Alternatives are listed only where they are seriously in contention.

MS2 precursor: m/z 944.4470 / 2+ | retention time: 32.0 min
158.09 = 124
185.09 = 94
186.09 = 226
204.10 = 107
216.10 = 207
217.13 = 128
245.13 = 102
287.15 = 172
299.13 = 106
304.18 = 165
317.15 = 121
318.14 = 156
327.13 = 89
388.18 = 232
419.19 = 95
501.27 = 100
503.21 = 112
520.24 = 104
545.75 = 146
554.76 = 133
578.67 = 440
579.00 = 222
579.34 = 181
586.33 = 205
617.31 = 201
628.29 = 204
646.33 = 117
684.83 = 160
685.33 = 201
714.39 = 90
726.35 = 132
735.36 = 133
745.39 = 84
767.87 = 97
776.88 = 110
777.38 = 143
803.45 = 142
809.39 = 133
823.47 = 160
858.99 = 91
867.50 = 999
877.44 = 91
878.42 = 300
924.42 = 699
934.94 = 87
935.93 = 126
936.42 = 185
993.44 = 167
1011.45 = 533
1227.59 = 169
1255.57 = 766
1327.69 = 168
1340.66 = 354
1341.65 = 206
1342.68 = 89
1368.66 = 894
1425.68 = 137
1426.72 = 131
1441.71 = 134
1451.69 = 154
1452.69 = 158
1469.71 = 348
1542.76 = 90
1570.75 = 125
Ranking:
1. FRPSSAYDSPFLTTNAGG, 99%
Modified residues: none; Calculated mass: 1886.8799 Da; Precursor mass error: -0.2 ppm; Backbone bonds with an ion: 12 of 17; Order not fixed by the main ion series: F1-R2, P3-A6
Fragment ions:
mz,ion
185.09,internal-PS
186.09,y3-H2O
204.10,y3
216.10,internal-TN
217.13,internal-PF-CO
245.13,internal-PF
287.15,b2-NH3
299.13,internal-TTN-H2O
304.18,b2
317.15,internal-TTN
318.14,y4
388.18,internal-TTNA
419.19,y5
503.21,y6-NH3
520.24,y6
545.75,b10-H2O++
554.76,b10++
628.29,b11++
646.33,b6
684.83,b12++
726.35,b13-H2O++
735.36,b13++
776.88,b14-H2O++
777.38,b14-H2O++ isotope
809.39,b7
877.44,y9
878.42,b16++
924.42,b8
935.93,prec-NH3++
993.44,b9-H2O
1011.45,b9
1227.59,a11
1255.57,b11
1340.66,a12
1368.66,b12
1441.71,a13
1451.69,b13-H2O
1452.69,b13-NH3
1469.71,b13
1542.76,a14
1570.75,b14

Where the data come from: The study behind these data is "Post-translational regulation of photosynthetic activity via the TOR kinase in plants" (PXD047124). Organism: Nicotiana benthamiana. Agroinfiltrated leaves; biotin-labelled proteins enriched on streptavidin beads, or GFP-fusions immunoprecipitated with anti-GFP nanobody beads; on-bead or S-trap trypsin digestion; C18 nanoLC, Q Exactive Plus positive mode, top-10 DDA. Experimental condition: material: leaf; treatment: vehicle (DMSO). The peptides result from digestion with trypsin. Fragmentation | HCD.